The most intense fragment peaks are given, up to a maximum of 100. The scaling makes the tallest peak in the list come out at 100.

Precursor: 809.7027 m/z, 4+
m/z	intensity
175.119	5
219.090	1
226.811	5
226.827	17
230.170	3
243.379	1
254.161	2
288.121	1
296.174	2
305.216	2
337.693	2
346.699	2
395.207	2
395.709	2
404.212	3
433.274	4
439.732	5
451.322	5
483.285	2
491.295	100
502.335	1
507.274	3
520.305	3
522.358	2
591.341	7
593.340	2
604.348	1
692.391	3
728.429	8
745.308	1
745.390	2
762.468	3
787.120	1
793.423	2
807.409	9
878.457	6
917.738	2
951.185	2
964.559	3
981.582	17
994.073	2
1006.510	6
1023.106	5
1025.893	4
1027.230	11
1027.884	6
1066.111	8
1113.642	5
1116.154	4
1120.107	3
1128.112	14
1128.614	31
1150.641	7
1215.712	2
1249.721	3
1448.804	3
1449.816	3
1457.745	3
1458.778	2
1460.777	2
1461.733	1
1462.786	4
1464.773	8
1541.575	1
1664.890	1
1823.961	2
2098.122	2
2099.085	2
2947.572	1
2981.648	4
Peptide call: [TMTpro]-QSATDAQVSGMLTLK[TMTpro]DPRPEIITR (near certain)
Modified residues: a TMTpro tag on the N-terminus and a TMTpro tag on K15
Molecular formula: C127[13C]14H241N35[15N]4O44S
Precursor error: -2.3 ppm
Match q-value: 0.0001
Taxon: Bdellovibrio bacteriovorus
Observed mass: 3234.782 Da
Interpreted peaks: 175.119 -> y1+, 254.161 -> internal PR, 288.121 -> internal ATD, 305.216 -> tag ion, 433.274 -> b1+, 491.295 -> y8++, 502.335 -> y4+, 520.305 -> b2+, 591.341 -> b3+, 593.340 -> internal PRPEI, 692.391 -> b4+, 728.429 -> y6+, 762.468 -> internal TLK[TMTpro]D, 807.409 -> b5+, 878.457 -> b6+, 964.559 -> y8-NH3+, 981.582 -> y8+, 1006.510 -> b7+, 1066.111 -> y16++, 1128.112 -> b16++, 1128.614 -> b16++ iso1

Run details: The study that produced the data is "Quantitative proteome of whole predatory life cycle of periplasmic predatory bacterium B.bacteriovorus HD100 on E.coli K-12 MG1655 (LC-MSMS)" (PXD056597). The sample derives from Bdellovibrio bacteriovorus HD100. Sample details: strain: HD100 and K-12 MG1655; material: cell pellet; genotype: wild type; medium: Ca/HEPES buffer. Digestion enzyme: trypsin. The instrument in this experiment was Orbitrap Fusion Lumos.